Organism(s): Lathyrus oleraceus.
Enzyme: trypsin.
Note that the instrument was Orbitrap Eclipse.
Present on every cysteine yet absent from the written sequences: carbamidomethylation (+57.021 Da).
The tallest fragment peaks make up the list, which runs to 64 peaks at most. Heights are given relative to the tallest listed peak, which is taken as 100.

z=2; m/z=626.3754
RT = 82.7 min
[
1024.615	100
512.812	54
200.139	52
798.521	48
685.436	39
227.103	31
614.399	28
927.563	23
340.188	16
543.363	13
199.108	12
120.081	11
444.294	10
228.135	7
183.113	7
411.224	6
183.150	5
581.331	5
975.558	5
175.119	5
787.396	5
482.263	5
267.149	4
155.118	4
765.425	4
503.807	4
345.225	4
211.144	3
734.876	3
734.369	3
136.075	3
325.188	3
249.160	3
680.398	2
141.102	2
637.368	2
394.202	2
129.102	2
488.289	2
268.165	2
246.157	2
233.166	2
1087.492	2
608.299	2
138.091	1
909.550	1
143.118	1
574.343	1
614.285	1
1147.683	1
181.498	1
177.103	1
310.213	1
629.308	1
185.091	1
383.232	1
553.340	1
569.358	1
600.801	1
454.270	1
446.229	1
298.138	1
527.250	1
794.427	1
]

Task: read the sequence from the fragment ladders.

The uncharged mass of the precursor at m/z 626.3754 (2+) is 1250.736 Da.

y series, C-terminal residue first, counted from water plus a proton (19.018):
y1 175.119: +156.101 = R
y2 246.157: +71.038 = A
y3 345.225: +99.068 = V
y4 444.294: +99.069 = V
y5 543.363: +99.069 = V
y6 614.399: +71.036 = A
y7 685.436: +71.037 = A
y8 798.521: +113.085 = L/I
y9 927.563: +129.042 = E
y10 1024.615: +97.052 = P
Remaining mass between the last y ion and MH+: 227.13 = possibly A + R, or L/I + N, or Q + V

b-ion ladder, read starting at the N-terminus, from a single proton (1.007):
b2 228.135: +227.128 = possibly A + R, or L/I + N, or Q + V
b3 325.188: +97.053 = P

These steps get as far as {227.128}PELAAVVVAR, leaving the gaps open. Mass does not tell L from I, so L stands for either.

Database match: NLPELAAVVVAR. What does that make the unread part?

NL weighs 227.127, for the gap of 227.128.
The peptide's calculated mass is 1250.735 Da.

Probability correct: 99%
Labelled peaks:
m/z 1024.62: y10
m/z 512.81: y10²⁺
m/z 200.14: a2
m/z 798.52: y8
m/z 685.44: y7
m/z 227.10: int(PE)
m/z 614.40: y6
m/z 927.56: y9
m/z 340.19: int(LPE)
m/z 543.36: y5
m/z 199.11: int(PE-CO)
m/z 444.29: y4
m/z 228.14: b2
m/z 411.22: int(PELA)
m/z 183.15: int(LP-CO)
m/z 581.33: int(PELAAV)
m/z 175.12: y1
m/z 482.26: int(PELAA)
m/z 503.81: y10-H2O²⁺
m/z 345.23: y3
m/z 211.14: int(LP)
m/z 325.19: b3
m/z 246.16: y2
m/z 909.55: y9-H2O
m/z 569.36: y11²⁺